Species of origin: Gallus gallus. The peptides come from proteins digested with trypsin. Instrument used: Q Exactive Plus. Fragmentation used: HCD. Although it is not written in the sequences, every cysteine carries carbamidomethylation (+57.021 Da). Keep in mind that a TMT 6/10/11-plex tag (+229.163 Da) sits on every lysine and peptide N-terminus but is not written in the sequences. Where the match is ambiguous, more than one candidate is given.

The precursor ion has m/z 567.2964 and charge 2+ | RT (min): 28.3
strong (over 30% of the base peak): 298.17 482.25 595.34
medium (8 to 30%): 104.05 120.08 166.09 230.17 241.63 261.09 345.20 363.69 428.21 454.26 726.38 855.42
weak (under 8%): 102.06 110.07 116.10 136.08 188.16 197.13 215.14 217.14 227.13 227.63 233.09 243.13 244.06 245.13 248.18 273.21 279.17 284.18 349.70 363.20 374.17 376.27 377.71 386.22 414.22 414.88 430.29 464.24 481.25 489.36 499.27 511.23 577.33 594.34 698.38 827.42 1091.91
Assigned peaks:
166.09  y1
279.17  y2
345.20  b1
482.25  b2
595.34  b3
726.38  b4
363.69  b4++
855.42  b5
428.21  b5++
464.24  b2-H2O
577.33  b3-H2O
454.26  a2
698.38  a4
827.42  a5
215.14  internal EI-CO
217.14  internal IM-CO
233.09  internal ME-CO
243.13  internal EI
245.13  internal IM
261.09  internal ME
374.17  internal IME
511.23  internal HIME
102.06  imm(E)
104.05  imm(M)
110.07  imm(H)
120.08  imm(F)
230.17  cleaved tag
Matches: {"DHIMEIF": "98%"}
Molecular formula: C49[13C]4H81N10[15N]O14S | Error: -0.6 ppm | Share of listed intensity explained: 76% | Bonds covered: 6 of 6 | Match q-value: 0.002 | Source protein: RNA binding protein with serine rich domain 1 (RNPS1, E1BV45) | Position in protein: 152-158 | Taxon: Gallus gallus | Precursor neutral mass: 1132.578 Da | Cleavage: one end was not made by the enzyme | Order taken from the database: none